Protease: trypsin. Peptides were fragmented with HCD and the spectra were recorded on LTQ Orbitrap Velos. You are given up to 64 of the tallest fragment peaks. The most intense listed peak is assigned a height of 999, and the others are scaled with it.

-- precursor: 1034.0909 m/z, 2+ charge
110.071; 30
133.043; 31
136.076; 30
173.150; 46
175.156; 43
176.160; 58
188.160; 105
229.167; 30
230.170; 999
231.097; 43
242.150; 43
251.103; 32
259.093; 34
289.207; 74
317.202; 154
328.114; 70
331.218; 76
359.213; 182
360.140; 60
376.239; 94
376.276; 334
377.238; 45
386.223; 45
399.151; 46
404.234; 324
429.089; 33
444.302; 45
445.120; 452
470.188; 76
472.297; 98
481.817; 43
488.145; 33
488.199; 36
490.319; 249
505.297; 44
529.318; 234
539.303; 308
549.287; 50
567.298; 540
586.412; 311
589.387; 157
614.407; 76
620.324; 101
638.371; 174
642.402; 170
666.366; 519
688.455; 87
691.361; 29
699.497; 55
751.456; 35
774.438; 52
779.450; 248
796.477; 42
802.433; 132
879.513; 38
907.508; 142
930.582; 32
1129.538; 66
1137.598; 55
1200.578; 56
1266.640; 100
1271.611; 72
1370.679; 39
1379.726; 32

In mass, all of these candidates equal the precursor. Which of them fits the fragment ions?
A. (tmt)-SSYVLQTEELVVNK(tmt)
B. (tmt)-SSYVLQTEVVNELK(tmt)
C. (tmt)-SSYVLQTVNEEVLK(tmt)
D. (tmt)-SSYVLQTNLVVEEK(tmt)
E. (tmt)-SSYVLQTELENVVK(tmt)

Best fit: A
A count of matched b and y ions gives 14 for A, 9 for B, 7 for C, 7 for D and 11 for E.

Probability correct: 99%
Peak labels: 136.076 is Y immonium; 230.170 is intact tag; 231.097 is internal-TE; 242.150 is internal-LQ; 251.103 is internal-SY; 259.093 is internal-EE; 289.207 is a1; 317.202 is b1; 360.140 is internal-TEE; 376.239 is a2; 376.276 is y1; 386.223 is b2-18; 404.234 is b2; 488.199 is internal-QTEE; 490.319 is y2; 539.303 is a3; 549.287 is b3-18; 567.298 is b3; 589.387 is y3; 638.371 is a4; 666.366 is b4; 688.455 is y4; 751.456 is a5; 779.450 is b5; 879.513 is a6; 907.508 is b6; 930.582 is y6; 1137.598 is b8; 1266.640 is b9; 1379.726 is b10